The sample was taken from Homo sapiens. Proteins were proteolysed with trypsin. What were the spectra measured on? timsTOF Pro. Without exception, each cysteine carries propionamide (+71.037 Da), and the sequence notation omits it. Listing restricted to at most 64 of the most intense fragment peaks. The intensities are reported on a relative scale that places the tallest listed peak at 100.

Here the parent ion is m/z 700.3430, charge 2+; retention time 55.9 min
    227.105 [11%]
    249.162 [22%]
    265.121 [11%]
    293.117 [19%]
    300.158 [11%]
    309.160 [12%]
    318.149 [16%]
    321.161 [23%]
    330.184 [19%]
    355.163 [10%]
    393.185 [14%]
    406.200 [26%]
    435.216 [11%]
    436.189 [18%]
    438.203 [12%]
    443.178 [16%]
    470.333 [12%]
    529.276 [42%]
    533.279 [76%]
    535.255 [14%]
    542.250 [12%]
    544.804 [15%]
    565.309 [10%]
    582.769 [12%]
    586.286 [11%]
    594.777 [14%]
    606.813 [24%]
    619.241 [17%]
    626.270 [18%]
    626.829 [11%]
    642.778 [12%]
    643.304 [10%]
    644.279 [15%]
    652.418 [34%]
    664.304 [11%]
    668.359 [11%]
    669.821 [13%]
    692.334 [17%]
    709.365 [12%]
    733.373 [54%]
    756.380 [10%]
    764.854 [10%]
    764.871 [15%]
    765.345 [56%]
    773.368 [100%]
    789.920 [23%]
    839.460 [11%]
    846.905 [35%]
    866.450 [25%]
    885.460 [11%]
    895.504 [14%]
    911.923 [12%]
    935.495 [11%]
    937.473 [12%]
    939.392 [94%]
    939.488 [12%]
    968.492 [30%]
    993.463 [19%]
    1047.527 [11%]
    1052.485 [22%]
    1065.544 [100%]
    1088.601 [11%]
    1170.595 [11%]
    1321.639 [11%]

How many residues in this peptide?
Residue count: 11.

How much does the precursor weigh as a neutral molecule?
1398.671 Da, the result of (m/z minus 1.00728) times 2.

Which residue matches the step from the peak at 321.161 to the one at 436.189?
Difference 115.028, in line with aspartate (D) (residue mass 115.027).

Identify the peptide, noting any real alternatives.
{"LSFICTEVDCK": 0.99}

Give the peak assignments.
[(321.16, "y2"), (330.18, "b3-H2O"), (436.19, "y3"), (535.26, "y4"), (664.30, "y5"), (765.35, "y6"), (939.39, "y7"), (1052.49, "y8")]

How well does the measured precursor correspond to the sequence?
The calculated m/z is 700.3334, so the error is +13.7 ppm.

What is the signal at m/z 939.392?
That's y7 at m/z 939.392, in other words the last 7 residues (CTEVDCK), charge 1+.

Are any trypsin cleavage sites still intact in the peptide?
No missed cleavages.

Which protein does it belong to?
Fermitin family homolog 2 (FERMT2, Q96AC1), residues 634 to 644.